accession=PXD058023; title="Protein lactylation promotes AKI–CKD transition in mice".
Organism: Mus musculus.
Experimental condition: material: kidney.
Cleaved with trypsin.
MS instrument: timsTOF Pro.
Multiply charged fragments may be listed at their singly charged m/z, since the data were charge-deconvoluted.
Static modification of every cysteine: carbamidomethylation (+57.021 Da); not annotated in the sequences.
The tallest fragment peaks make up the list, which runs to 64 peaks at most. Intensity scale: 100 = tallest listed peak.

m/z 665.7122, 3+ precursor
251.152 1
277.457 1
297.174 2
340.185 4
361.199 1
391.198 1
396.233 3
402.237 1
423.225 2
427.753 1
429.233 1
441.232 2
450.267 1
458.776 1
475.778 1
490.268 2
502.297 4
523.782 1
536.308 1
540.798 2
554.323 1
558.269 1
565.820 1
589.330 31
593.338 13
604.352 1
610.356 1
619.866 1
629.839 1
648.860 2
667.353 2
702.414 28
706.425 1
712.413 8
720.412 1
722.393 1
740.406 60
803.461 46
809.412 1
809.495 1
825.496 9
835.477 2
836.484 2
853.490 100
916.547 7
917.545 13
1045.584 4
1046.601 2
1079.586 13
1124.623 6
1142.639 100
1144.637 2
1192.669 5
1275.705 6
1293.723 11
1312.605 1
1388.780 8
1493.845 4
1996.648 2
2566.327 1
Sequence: HLQK[hydroxyisobutyryl]FIPEITISDVLR - 90%
Elemental formula: C92H151N23O26 | Calculated mass: 1994.1201 Da | Bonds covered: 10 of 15 | Organism: Mus musculus | Precursor neutral mass: 1994.115 Da | Order taken from the database: H1-L2, Q3-K4, D13-R16
Identified fragments:
y4: 502.297
y5: 589.330
y6: 702.414
y7: 803.461
y7++: 402.237
y8: 916.547
y8++: 458.776
y9: 1045.584
y10: 1142.639
b2: 251.152
b4: 593.338
b4++: 297.174
b5: 740.406
b6: 853.490
b7++: 475.778
b8: 1079.586
b9: 1192.669
b10: 1293.723
b12: 1493.845
y8-NH3++: 450.267
y10-H2O: 1124.623
b3-H2O: 361.199
b5-H2O: 722.393
b6-H2O: 835.477
b10-H2O: 1275.705
b11-H2O: 1388.780
a5: 712.413
a6: 825.496
internal-IPE: 340.185
internal-PEIT: 441.232
internal-QK[hydroxyisobutyryl]F: 490.268